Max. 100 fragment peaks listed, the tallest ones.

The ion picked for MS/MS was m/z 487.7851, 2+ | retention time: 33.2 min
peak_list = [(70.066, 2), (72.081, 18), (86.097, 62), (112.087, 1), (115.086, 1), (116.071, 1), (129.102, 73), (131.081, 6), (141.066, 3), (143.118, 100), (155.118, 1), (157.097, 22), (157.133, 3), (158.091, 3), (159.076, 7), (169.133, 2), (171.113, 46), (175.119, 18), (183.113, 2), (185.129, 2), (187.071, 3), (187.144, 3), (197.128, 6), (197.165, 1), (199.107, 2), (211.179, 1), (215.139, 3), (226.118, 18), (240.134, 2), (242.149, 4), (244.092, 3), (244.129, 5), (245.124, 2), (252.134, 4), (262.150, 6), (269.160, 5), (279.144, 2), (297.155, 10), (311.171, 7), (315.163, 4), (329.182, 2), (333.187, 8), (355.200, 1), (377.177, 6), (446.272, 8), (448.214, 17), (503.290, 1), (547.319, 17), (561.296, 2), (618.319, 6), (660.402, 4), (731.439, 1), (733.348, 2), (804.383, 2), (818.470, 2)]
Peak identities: 175.119: y1, 262.150: y2, 333.187: y3, 446.272: y4, 547.319: y5, 660.402: y6, 731.439: y7, 818.470: y8, 157.097: b2, 244.129: b3, 315.163: b4, 158.091: y1-NH3, 245.124: y2-NH3, 226.118: b3-H2O, 297.155: b4-H2O, 129.102: a2, 131.081: int. SA-CO, 141.066: int. SA-H2O, 157.133: int. AI-CO, 159.076: int. SA, 185.129: int. AI, 187.144: int. IT-CO, 197.128: int. IT-H2O, 215.139: int. IT, 72.081: V immonium, 86.097: L/I immonium, 112.087: R-NH3 immonium
Ranking:
1. GVSAITIASR [secure]
Mods: none | Calculated mass: 973.5556 Da | Error: +0.0 ppm | Share of listed intensity explained: 58% | Bonds covered: 8 of 9 | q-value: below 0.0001 | Source protein: Peptidase M20/M25/M40 family protein (BG04_1342, A0A0B6ASG8) | Neutral mass: 973.556 Da
Probably mixed in: GLADGLASDR, charge 2, m/z 487.75; its peaks: 171.113: b2, 242.149: b3, 377.177: y3, 448.214: y4, 561.296: y5, 618.319: y6, 733.348: y7, 804.383: y8

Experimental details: organism=Priestia megaterium NBRC 15308 = ATCC 14581. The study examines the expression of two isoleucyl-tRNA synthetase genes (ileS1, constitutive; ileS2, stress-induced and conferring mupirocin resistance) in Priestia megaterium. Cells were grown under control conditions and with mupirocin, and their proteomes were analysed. Proteomic analysis of Priestia megaterium cells on a Q Exactive mass spectrometer. Sample conditions: strain: NBRC 15308 (ATCC 14581). The sample was digested using trypsin. Instrument | Q Exactive.